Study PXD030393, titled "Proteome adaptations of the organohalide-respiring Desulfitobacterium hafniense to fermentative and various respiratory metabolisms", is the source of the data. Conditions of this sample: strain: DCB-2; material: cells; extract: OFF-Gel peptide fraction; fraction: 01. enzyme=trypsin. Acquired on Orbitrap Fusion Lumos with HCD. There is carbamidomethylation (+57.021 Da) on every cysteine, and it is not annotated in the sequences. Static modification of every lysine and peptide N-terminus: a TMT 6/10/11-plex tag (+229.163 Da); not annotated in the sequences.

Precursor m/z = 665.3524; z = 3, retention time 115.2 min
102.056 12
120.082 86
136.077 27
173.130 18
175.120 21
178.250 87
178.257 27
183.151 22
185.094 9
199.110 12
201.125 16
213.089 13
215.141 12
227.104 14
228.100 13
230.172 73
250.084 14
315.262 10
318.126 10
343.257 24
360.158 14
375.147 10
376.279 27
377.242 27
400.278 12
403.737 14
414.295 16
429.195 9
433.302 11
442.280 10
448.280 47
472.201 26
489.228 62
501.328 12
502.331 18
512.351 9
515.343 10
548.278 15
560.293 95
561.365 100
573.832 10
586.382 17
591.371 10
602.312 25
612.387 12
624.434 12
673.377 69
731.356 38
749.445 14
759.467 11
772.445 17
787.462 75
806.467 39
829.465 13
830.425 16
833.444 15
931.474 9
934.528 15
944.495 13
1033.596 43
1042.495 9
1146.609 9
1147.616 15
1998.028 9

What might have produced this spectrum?
  FALPEFETVEIPGCR | very strong, 99%

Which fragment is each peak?
mz,ion
175.120,y1
489.228,y4
602.312,y5
731.356,y6
830.425,y7
931.474,y8
377.242,b1
448.280,b2
561.365,b3
787.462,b5
934.528,b6
318.126,y2-NH3
375.147,y3-NH3
472.201,y4-NH3
1146.609,b8-H2O
759.467,a5
102.056,immonium E
120.082,immonium F
230.172,whole tag

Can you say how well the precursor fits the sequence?
m/z calculated: 665.3467. Resulting error: +8.6 ppm.

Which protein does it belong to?
Hydrogenase expression/formation protein HypD (Dhaf_3634, B8FQW4), residues 303 to 317.

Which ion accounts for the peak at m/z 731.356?
What appears at m/z 731.356 is y6, namely the last 6 residues (EIPGCR), charge 1+.

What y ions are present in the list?
y1, y4, y5, y6, y7 and y8.